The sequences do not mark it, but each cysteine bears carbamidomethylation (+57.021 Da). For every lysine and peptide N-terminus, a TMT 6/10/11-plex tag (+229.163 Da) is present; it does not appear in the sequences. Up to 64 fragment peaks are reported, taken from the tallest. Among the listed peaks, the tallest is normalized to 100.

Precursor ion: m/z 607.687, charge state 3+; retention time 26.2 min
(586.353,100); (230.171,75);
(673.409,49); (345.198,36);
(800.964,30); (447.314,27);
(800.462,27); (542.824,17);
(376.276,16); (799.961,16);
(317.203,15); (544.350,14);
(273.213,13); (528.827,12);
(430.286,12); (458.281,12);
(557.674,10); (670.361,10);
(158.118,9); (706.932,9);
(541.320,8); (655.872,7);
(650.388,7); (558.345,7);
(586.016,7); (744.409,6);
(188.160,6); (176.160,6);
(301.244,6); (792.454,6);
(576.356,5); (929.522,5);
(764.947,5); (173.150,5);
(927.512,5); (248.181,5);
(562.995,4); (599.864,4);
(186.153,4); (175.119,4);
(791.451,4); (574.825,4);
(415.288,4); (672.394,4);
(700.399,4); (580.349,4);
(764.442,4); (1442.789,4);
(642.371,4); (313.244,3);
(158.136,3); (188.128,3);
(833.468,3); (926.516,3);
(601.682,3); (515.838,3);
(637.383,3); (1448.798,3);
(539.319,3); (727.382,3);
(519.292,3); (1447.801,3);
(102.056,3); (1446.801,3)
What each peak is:
- 376.276: y1
- 447.314: y2
- 576.356: y3
- 673.409: y4
- 515.838: y5^2
- 544.350: y6^2
- 345.198: b1
- 458.281: b2
- 574.825: b6^2
- 558.345: y3-H2O
- 599.864: y7-H2O^2
- 541.320: b3-CH4SO
- 670.361: b4-CH4SO
- 727.382: b5-CH4SO
- 317.203: a1
- 430.286: a2
- 586.353: precursor-CH4SO^3
- 601.682: precursor-H2O^3
- 102.056: imm E
- 230.171: intact tag
Peptide: DLM(ox)EGKPEAK
Confidence in the match: secure, 99%
Mods: oxidation on M3
Bond coverage: 8 of 9
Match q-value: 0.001
Source protein: Cytochrome c oxidase assembly protein COX19 (Cox19, Q8K0C8)
Protein positions: 80-89
Measured neutral mass: 1820.039 Da

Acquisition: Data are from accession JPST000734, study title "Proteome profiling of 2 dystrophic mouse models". The sample analysed here came from Mus musculus. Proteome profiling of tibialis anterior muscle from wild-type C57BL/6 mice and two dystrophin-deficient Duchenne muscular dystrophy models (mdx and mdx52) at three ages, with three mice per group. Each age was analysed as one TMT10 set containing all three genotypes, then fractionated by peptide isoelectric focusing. Sample details: strain: C57BL/6 background; material: tibialis anterior muscle; health: mixed: healthy and Duchenne muscular dystrophy models; time: 80 weeks of age; multiplexed genotypes: wild type, mdx, mdx52 (3 mice each); fraction: IEF fraction 60. The digesting enzyme was trypsin. Mass spectrometer Q Exactive, fragmentation HCD.